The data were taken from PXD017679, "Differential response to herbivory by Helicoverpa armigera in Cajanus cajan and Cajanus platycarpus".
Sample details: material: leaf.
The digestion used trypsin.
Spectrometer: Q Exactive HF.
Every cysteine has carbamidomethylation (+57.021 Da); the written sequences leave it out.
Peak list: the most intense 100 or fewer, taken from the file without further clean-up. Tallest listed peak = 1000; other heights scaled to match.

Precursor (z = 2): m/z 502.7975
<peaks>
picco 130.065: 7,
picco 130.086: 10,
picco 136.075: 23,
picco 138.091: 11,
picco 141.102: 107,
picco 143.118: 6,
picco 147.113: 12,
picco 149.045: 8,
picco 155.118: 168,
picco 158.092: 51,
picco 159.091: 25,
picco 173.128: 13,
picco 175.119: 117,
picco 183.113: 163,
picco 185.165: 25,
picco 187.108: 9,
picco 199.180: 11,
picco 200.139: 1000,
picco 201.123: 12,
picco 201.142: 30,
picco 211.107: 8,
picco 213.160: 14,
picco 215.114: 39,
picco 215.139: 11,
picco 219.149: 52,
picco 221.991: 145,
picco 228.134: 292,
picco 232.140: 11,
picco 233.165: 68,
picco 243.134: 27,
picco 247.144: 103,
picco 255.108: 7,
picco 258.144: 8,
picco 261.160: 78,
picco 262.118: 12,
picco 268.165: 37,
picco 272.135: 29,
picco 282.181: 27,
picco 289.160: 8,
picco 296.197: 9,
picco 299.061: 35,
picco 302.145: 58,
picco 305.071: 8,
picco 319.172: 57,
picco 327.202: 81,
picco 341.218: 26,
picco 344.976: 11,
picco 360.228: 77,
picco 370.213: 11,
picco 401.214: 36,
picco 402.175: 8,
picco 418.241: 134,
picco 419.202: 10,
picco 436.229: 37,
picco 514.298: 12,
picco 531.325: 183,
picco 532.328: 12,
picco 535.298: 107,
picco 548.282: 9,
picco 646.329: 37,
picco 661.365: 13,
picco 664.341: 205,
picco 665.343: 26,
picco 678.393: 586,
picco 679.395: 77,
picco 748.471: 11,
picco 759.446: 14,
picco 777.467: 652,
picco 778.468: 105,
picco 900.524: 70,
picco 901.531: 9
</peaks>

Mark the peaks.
{"175.119": "y1 +R", "232.140": "y2 +G", "319.172": "y3 +S", "418.241": "y4 +V", "531.325": "y5 +I", "678.393": "y6 +F", "777.467": "y7 +V", "228.134": "b2 +NI", "327.202": "b3 +V", "158.092": "y1-NH3", "215.114": "y2-NH3", "302.145": "y3-NH3", "401.214": "y4-NH3", "514.298": "y5-NH3", "661.365": "y6-NH3", "759.446": "y7-H2O", "211.107": "b2-NH3", "200.139": "a2", "185.165": "internal IV-CO", "187.108": "internal VS", "213.160": "internal IV", "219.149": "internal VF-CO", "233.165": "internal FI-CO", "247.144": "internal VF", "261.160": "internal FI", "360.228": "internal IVF", "201.142": "a2 isotope", "532.328": "y5 isotope", "679.395": "y6 isotope", "778.468": "y7 isotope"}

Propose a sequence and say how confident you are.
NIVFIVSGR
Confidence in the match: 0.99

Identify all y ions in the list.
y1, y2, y3, y4, y5, y6 and y7.

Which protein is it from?
alpha,alpha-trehalose-phosphate synthase (UDP-forming) (KK1_029531, A0A151S1X1), residues 629 to 637 (shared; other genes: 1).